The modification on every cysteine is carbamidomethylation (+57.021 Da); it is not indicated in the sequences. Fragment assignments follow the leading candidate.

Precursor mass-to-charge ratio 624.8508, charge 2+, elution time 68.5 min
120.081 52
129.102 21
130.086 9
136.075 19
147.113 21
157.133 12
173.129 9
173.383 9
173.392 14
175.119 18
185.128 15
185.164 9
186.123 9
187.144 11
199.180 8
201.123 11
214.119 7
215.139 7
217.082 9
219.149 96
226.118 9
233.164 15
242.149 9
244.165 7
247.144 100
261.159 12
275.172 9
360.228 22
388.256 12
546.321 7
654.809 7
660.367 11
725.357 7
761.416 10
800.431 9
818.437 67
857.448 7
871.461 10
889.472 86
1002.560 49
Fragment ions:
- 120.081: imm. F
- 129.102: y1-H2O
- 130.086: y1-NH3
- 147.113: y1
- 157.133: int LA-CO
- 185.128: int LA
- 219.149: a2
- 233.164: int FL-CO
- 242.149: int LQ
- 247.144: b2
- 261.159: int FL
- 275.172: y2
- 360.228: b3
- 388.256: y3
- 546.321: y5
- 660.367: y6
- 761.416: y7
- 800.431: y8-H2O
- 818.437: y8
- 871.461: y9-H2O
- 889.472: y9
- 1002.560: y10
Likeliest peptide: VFLAGTNSALQK
Match confidence: 99%
Modifications: none
Molecular formula: C56H93N15O17
Precursor error: -0.3 ppm
Explained intensity: 79%
Bond coverage: 9 of 11
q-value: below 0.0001
Residues the ladder does not order: V1-F2, S8-A9

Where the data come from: Recorded for this sample: organism: human gut microbiota; material: fecal microbes (stool). Digestion: trypsin. The mass spectrometer used was Orbitrap Fusion, with HCD as the fragmentation method.